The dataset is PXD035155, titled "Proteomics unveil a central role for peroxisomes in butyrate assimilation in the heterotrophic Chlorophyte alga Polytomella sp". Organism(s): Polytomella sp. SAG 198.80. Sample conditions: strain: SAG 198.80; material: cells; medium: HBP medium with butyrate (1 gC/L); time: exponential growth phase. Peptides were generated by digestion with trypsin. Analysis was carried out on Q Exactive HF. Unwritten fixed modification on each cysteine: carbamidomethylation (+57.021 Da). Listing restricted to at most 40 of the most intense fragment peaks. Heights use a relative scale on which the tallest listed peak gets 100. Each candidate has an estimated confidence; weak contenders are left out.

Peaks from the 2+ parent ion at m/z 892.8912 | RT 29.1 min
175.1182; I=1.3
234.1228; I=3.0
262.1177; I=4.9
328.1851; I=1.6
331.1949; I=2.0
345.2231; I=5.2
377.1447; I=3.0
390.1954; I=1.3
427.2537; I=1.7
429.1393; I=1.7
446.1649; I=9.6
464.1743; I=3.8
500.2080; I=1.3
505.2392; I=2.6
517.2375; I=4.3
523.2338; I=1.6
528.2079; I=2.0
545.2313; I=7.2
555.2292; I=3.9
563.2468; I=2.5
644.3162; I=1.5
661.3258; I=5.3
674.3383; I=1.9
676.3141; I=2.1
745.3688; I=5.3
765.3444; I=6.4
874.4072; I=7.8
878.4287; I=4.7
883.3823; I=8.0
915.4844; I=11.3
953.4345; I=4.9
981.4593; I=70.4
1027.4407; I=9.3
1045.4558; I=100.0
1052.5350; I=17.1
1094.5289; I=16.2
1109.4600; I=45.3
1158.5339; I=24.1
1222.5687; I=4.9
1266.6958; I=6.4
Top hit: NFDSVIPEM[Oxidation]M[Oxidation]EDGIR, 0.99
Calculated mass: 1783.7757 Da | Error: -4.4 ppm | Share of listed intensity explained: 52% | Bonds covered: 7 of 14 | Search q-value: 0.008 | Source protein: Carboxypeptidase (PPAR00522_LOCUS15731, A0A6U0XED1) | Observed mass: 1783.768 Da
Peak identities:
y1+ 175.12
a2+ 234.12
b2+ 262.12
y3+ 345.22
b3+ 377.14
b4-H2O+ 446.16
b4+ 464.17
y9-CH4SO++ 523.23
b5-H2O+ 545.23
y9++ 555.23
b5+ 563.25
y9-CH4SO+ 1045.46
y9+ 1109.46
y10-CH4SO+ 1158.53